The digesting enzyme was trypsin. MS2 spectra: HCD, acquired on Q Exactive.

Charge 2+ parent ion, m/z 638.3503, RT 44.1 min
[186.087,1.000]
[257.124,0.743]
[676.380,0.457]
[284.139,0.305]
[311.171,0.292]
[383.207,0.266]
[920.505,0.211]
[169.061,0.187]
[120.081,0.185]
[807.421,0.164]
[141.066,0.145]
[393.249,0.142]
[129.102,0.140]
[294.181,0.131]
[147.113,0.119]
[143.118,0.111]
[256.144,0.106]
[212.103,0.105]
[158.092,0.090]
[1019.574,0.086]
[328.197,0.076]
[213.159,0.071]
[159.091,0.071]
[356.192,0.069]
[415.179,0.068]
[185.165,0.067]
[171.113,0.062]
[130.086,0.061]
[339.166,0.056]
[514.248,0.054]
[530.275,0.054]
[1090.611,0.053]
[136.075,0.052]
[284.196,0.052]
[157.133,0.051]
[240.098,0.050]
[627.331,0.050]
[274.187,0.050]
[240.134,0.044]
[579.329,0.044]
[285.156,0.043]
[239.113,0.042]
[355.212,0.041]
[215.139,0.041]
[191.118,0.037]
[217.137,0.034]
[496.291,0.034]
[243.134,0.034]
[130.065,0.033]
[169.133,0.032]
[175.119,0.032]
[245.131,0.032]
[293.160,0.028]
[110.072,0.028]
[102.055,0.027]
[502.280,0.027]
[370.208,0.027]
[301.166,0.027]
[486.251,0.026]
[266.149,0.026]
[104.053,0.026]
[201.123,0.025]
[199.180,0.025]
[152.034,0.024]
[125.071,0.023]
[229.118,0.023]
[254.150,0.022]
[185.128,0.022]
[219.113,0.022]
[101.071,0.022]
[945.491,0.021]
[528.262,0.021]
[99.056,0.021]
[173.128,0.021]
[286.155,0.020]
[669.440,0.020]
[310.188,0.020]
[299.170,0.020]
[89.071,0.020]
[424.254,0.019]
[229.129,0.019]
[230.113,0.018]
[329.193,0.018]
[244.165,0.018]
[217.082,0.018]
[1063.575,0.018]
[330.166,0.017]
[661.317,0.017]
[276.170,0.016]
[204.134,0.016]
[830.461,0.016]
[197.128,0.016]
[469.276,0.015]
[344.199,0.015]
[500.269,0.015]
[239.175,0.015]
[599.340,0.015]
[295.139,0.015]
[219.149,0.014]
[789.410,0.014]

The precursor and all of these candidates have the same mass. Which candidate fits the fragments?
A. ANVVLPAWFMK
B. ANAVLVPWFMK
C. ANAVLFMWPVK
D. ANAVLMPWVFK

Option D, ANAVLMPWVFK. A count of matched b and y ions gives 4 for A, 9 for B, 9 for C and 13 for D.

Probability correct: 99%
Explained peaks: M immonium 104.053, F immonium 120.081, y1-H2O 129.102, y1-NH3 130.086, int(AV-CO) 143.118, y1 147.113, a2 158.092, W immonium 159.091, b2-NH3 169.061, int(AV) 171.113, int(VL-CO) 185.165, b2 186.087, int(VL) 213.159, int(LM-CO) 217.137, a3 229.129, b3-H2O 239.113, b3-NH3 240.098, int(LM) 245.131, int(PW-CO) 256.144, b3 257.124, y2-H2O 276.170, int(PW) 284.139, int(AVL) 284.196, int(NAV) 285.156, int(WV) 286.155, y2 294.181, a4 328.197, b4-NH3 339.166, int(VLM) 344.199, b4 356.192, int(PWV) 383.207, y3 393.249, int(MPW) 415.179, b5 469.276, int(MPWV) 514.248, int(LMPW) 528.262, int(PWVF) 530.275, y4 579.329, y5 676.380, y6 807.421, y7 920.505, y8 1019.574, y9 1090.611